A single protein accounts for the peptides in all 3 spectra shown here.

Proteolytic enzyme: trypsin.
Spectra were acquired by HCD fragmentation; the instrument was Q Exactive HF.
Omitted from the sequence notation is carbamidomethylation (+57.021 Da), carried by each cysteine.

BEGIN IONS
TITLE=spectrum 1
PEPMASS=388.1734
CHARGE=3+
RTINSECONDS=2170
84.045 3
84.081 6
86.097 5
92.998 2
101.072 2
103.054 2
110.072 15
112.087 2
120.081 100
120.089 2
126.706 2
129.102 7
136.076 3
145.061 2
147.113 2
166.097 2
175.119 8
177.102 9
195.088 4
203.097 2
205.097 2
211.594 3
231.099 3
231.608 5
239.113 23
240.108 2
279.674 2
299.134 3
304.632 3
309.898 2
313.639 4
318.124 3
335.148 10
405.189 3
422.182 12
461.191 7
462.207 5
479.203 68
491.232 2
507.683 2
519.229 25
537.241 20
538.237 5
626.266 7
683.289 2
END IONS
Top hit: HTPSGGFGSCR [confident]
Fragment assignments: F immonium = 120.081; y4 = 479.203; b6-H2O = 519.229; b2 = 239.113; b6 = 537.241; H immonium = 110.072; y3 = 422.182; y2 = 335.148; GF-CO internal = 177.102; y1 = 175.119; y5 = 626.266; y4-H2O = 461.191; b5-H2O^2+ = 231.608; b5-H2O = 462.207; y5^2+ = 313.639; y4-H2O^2+ = 231.099; y3^2+ = 211.594; b4-H2O = 405.189; y2-NH3 = 318.124; PSGG internal = 299.134; y5-H2O^2+ = 304.632; SG internal = 145.061; y6 = 683.289; GF internal = 205.097; R-NH3 immonium = 112.087; b4-H2O^2+ = 203.097; y4^2+ = 240.108

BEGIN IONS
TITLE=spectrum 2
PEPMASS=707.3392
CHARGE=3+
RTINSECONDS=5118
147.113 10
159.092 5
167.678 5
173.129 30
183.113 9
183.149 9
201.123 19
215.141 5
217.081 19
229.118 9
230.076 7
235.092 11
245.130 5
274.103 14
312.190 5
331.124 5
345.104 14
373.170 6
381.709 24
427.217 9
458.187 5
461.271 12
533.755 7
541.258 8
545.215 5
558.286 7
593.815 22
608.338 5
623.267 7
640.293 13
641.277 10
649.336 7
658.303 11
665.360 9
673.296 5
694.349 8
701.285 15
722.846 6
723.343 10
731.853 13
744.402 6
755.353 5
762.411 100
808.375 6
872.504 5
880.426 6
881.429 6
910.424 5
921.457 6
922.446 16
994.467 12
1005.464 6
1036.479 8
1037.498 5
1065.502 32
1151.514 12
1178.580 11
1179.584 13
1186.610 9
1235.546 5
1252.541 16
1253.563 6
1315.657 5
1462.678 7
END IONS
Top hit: TVDNDLPITDNCPGFGSVAK [confident]
Fragment assignments: y8 = 762.411; a2 = 173.129; y8^2+ = 381.709; b2 = 201.123; TD internal = 217.081; y9 = 922.446; y12 = 1252.541; PITDNC internal = 701.285; DND internal = 345.104; b6-H2O = 640.293; y14^2+ = 731.853; y5 = 461.271; y11 = 1151.514; b6 = 658.303; y14-NH3^2+ = 723.343; y1 = 147.113; b6-NH3 = 641.277; b2-H2O = 183.113; y7 = 665.360; PITD internal = 427.217; DL internal = 229.118; y10 = 1036.479; PITDN internal = 541.258; y14 = 1462.678; DN internal = 230.076; y14-H2O^2+ = 722.846; y8-H2O = 744.402; b7 = 755.353; b5 = 545.215; TDN internal = 331.124; y6 = 608.338; DNDL internal = 458.187; y12-NH3 = 1235.546; PIT internal = 312.190

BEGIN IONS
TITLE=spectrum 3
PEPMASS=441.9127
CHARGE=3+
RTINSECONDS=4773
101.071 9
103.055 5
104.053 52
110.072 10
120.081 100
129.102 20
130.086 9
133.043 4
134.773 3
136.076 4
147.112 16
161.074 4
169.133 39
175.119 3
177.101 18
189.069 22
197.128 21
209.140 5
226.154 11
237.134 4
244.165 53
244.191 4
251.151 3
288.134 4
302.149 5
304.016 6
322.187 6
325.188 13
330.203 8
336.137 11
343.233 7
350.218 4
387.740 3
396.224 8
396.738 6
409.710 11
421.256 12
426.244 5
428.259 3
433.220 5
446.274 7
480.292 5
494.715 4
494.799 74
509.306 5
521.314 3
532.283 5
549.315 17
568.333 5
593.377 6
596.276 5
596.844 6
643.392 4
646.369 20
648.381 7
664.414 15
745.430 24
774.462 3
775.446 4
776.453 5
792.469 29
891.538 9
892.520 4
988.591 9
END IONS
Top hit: MGFPVQAIHVPK [confident]
Fragment assignments: F immonium = 120.081; y9^2+ = 494.799; y2 = 244.165; M immonium = 104.053; PV-CO internal = 169.133; y7 = 792.469; b2 = 189.069; PV internal = 197.128; y1-H2O = 129.102; PVQAIH internal = 646.369; y1 = 147.112; y6 = 664.414; PVQ internal = 325.188; AIHV internal = 421.256; b3 = 336.137; y2-H2O = 226.154; H immonium = 110.072; y8 = 891.538; y9 = 988.591; Q immonium = 101.071; y1-NH3 = 130.086; PVQA internal = 396.224; y9^3+ = 330.203; y8^2+ = 446.274; y3 = 343.233; y5 = 593.377; AIH internal = 322.187; y11^2+ = 596.844; y7^2+ = 396.738; GFP internal = 302.149; y4 = 480.292; PVQAI internal = 509.306; HV-CO internal = 209.140; y10^2+ = 568.333; y7-NH3 = 775.446; IHV internal = 350.218; HV internal = 237.134; a2 = 161.074; IH internal = 251.151

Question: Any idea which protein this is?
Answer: Pyrophosphate--fructose 6-phosphate 1-phosphotransferase (pfp, A0A944M957, Candidatus Thiodiazotropha).

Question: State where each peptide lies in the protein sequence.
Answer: HTPSGGFGSCR (70-80), MGFPVQAIHVPK (130-141), TVDNDLPITDNCPGFGSVAK (142-161).

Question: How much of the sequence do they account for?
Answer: The covered part amounts to 43 of 418 residues (10%).